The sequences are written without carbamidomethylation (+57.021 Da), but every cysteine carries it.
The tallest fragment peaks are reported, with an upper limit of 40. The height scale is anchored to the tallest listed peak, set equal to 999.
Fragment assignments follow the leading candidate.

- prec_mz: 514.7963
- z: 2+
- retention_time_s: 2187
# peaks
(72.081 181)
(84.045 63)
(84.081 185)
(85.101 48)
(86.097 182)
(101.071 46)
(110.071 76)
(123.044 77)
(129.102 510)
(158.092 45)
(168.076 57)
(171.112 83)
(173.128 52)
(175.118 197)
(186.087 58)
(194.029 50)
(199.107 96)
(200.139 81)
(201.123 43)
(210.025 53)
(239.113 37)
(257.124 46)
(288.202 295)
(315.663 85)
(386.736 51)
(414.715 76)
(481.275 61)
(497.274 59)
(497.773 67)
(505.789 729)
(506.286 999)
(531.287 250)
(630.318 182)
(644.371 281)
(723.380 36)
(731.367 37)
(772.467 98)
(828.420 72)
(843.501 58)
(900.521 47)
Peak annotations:
y1	175.118
y2	288.202
y4	531.287
y5	644.371
y6	772.467
y6 2+	386.736
y7	843.501
y8	900.521
b2	186.087
b3	257.124
b2-H2O	168.076
b3-H2O	239.113
b5-NH3	481.275
b7-H2O	723.380
a1	101.071
a2	158.092
p-H2O 2+	505.789
p-NH3 2+	506.286
int AK	200.139
imm(E-H2O)	84.045
imm(K-NH3)	84.081
imm(L/I)	86.097
Leading candidate: QGAKINEIR [99%]
PTMs: none | Calculated mass: 1027.5774 Da | Error: +0.6 ppm | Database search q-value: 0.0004 | Precursor neutral mass: 1027.578 Da | Order taken from the database: N6-E7

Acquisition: Species in the dataset: Homo sapiens and Mus musculus. Digestion of the proteins employed trypsin. Measurements were performed with Q Exactive as the instrument.